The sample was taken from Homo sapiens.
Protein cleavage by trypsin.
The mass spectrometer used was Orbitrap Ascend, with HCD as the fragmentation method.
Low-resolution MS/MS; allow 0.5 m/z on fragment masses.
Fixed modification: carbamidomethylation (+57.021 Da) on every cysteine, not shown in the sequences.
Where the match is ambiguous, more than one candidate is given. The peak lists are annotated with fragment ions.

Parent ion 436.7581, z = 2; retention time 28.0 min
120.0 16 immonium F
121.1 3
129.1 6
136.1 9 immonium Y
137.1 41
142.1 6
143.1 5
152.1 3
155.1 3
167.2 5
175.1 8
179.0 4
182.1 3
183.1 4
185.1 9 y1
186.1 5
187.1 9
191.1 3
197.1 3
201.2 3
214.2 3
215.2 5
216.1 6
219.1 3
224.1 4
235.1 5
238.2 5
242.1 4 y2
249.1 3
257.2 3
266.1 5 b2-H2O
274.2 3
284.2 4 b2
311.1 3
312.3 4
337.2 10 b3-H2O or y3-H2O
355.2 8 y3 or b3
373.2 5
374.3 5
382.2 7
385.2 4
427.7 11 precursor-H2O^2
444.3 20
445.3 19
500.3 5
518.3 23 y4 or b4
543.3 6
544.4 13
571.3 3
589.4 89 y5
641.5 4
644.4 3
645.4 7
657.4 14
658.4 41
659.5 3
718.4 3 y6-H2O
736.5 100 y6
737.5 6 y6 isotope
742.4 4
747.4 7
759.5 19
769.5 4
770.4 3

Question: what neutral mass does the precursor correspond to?
871.502 Da = 2 × (m/z − 1.00728).

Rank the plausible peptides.
- K[+8.0142]FAYLGR[+10.0083] [99%]

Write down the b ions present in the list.
b2.

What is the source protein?
Large ribosomal subunit protein uL13 (RPL13A, P40429), residues 134 to 140.

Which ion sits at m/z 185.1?
The ion observed at m/z 185.1 is y1. It represents the last residue (R), charge 1+.

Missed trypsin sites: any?
None present.